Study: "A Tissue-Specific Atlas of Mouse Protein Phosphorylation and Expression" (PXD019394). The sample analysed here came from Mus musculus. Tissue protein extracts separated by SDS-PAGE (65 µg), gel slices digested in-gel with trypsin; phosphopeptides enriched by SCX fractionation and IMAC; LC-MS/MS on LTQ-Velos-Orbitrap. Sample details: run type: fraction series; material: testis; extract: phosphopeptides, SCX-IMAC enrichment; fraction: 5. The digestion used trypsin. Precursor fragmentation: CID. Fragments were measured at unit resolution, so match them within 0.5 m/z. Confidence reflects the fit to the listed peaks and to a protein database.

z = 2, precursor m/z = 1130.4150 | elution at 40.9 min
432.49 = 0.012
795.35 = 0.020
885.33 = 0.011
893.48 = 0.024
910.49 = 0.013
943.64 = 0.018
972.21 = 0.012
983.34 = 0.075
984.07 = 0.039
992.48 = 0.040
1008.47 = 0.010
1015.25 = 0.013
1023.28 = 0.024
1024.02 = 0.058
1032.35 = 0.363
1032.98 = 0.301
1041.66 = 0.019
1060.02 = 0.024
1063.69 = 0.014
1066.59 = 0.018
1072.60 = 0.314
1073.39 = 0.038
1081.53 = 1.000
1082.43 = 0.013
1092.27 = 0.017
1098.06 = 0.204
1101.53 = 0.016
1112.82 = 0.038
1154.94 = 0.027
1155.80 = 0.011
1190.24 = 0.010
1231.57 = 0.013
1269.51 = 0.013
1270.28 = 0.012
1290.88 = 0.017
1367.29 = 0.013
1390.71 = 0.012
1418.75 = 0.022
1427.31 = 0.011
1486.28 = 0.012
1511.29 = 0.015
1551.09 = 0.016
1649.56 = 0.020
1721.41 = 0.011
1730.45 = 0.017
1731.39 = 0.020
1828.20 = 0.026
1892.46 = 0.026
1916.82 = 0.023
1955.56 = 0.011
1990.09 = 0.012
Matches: {"RLGNGIS(+79.97)DDLS(+79.97)S(+79.97)EEDGEAR": "85%"}
Monoisotopic mass: 2258.8131 Da
Bonds covered: 3 of 18
Source protein: Protein PHTF1 (Phtf1, Q9QZ09)
Protein positions: 266-284
Species: Mus musculus
Order not fixed by the main ion series: R1-I6, S7-D8, L10-R19
Peaks accounted for: 795.35 b8-H3PO4, 893.48 b8, 910.49 b9-H3PO4, 1008.47 b9, 1081.53 prec-H3PO4++, 1269.51 y11-H3PO4, 1649.56 y13, 1916.82 b17-H3PO4